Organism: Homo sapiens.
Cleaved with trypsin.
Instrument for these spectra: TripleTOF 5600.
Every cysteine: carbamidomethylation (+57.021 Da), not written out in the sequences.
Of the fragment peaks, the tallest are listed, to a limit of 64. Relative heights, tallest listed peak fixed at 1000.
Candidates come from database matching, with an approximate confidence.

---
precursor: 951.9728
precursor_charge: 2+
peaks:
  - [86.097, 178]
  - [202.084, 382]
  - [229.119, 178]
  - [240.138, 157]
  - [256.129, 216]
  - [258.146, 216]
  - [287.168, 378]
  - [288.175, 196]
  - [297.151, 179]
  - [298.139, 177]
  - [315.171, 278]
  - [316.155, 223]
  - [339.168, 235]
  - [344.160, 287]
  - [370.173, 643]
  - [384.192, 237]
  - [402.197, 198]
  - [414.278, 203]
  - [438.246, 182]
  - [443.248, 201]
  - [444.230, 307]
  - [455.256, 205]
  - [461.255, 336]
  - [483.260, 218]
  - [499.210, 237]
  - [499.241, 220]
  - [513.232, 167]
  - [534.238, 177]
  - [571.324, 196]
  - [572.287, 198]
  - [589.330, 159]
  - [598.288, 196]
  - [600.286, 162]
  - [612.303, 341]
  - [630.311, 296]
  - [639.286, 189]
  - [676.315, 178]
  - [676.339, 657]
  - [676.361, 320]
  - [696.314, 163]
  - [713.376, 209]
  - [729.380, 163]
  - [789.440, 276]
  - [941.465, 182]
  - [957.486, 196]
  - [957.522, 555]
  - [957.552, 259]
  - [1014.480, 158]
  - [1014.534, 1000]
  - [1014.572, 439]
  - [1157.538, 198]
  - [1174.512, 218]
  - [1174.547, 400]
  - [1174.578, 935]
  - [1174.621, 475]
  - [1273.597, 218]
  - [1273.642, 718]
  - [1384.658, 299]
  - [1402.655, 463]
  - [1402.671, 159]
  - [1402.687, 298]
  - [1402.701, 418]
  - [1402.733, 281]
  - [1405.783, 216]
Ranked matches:
1) SGGLSVEVCGPALSQQWK | confident
Modifications: only the fixed ones
Chemical formula: C82H131N23O27S
Monoisotopic mass: 1901.9305 Da
Error: +0.3 ppm
Share of listed intensity explained: 50%
Cleavages seen: 11 of 17
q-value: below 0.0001
From protein: Polypeptide N-acetylgalactosaminyltransferase 2 (GALNT2, Q10471)
Protein positions: 547-564
Protein's organism: Homo sapiens
Order taken from the database: S1-G3, P11-A12, S14-Q15, Q16-K18
Fragment matches: 86.097 [immonium L/I], 202.084 [b3], 229.119 [VE internal], 240.138 [GLS-H2O internal], 258.146 [GLS internal], 297.151 [b4-H2O], 298.139 [SVE-H2O internal], 315.171 [b4], 316.155 [SVE internal], 344.160 [SQQ internal], 384.192 [b5-H2O], 402.197 [b5], 444.230 [y3-NH3], 461.255 [y3], 483.260 [b6-H2O], 572.287 [y4-NH3], 612.303 [b7-H2O], 630.311 [b7], 676.339 [y5], 729.380 [b8], 789.440 [y6], 957.522 [y8], 1014.534 [y9], 1157.538 [y10-NH3], 1174.578 [y10], 1273.642 [y11], 1384.658 [y12-H2O], 1402.671 [y12]